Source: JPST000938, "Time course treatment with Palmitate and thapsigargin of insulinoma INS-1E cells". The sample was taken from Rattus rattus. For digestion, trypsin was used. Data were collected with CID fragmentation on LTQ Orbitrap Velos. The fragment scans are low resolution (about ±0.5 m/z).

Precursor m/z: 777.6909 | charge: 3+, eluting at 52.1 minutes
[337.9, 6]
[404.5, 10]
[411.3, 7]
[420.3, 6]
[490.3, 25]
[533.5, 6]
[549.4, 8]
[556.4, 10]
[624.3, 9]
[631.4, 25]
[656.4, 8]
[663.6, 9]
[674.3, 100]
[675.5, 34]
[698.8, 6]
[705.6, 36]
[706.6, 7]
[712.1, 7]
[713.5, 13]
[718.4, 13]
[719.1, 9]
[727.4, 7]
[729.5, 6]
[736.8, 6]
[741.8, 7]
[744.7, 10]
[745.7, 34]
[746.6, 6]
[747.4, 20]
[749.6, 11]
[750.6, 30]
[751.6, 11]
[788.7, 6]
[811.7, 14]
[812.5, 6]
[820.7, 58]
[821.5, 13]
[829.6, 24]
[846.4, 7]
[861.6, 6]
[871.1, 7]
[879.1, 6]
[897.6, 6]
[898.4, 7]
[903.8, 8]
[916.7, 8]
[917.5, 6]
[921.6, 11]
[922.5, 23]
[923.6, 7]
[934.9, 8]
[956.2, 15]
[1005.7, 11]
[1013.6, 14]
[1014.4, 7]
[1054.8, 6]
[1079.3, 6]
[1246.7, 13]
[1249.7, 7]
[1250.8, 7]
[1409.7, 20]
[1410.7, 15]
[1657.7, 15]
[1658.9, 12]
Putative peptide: [+304.2054]-VGYYETDNYTM[+15.9949]PSPAM[+15.9949]R
Reliability: 99%
Mods: an iTRAQ 8-plex tag on the N-terminus, oxidation on M11 and oxidation on M16
Share of listed intensity explained: 51%
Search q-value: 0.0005
Protein match: Fatty-acid amide hydrolase 1 (Faah, P97612)
Location: 327-343
Order taken from the database: V1-E5, T6-N8, P12-S13, P14-A15
Annotation:
- 337.9: y6^2
- 411.3: y7^2
- 490.3: y4
- 624.3: b8^2 or b3
- 656.4: y6-H2O
- 674.3: y6
- 675.5: y6 isotope
- 705.6: b9^2
- 820.7: b11-H2O^2
- 829.6: b11^2
- 916.7: b5
- 921.6: b13^2
- 922.5: y8
- 923.6: y8 isotope
- 1005.7: b15^2
- 1079.3: b16^2
- 1246.7: b8
- 1409.7: b9
- 1410.7: b9 isotope
- 1657.7: b11
- 1658.9: b11 isotope